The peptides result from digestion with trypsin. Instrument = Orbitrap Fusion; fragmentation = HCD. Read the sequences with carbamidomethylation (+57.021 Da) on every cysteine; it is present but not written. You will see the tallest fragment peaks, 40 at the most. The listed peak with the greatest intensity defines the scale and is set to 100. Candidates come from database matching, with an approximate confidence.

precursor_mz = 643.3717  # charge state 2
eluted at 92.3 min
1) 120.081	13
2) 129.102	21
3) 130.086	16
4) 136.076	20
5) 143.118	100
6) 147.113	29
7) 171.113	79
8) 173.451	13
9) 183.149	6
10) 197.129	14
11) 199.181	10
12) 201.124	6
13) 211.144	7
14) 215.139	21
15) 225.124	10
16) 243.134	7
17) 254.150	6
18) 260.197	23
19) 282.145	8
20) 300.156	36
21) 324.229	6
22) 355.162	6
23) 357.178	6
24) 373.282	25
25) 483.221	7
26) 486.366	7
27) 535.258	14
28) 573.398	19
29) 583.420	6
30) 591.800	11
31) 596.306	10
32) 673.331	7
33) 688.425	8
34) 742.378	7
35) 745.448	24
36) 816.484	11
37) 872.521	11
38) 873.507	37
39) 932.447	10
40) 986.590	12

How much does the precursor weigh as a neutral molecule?
It comes to 1284.729 Da, via (m/z − 1.00728) × 2.

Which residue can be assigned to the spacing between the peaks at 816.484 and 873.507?
The observed gap, 57.023, agrees with the residue mass of glycine (G), 57.021.

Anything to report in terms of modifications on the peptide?
Yes, deamidation on N8.

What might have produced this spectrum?
GIELGAGN(deam)SILIK
Probability: 99%
Could also be: nothing close

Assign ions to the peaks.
{"147.113": "y1", "260.197": "y2", "373.282": "y3", "486.366": "y4", "573.398": "y5", "688.425": "y6", "745.448": "y7", "816.484": "y8", "873.507": "y9", "986.590": "y10", "171.113": "b2", "300.156": "b3", "129.102": "y1-H2O", "130.086": "y1-NH3", "282.145": "b3-H2O", "143.118": "a2", "201.124": "internal-SI", "215.139": "internal-IE-CO", "225.124": "internal-IE-H2O", "243.134": "internal-IE"}

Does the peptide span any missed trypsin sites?
Zero missed sites.

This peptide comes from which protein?
Enolase (eno, Q8RI55), residues 331 to 343.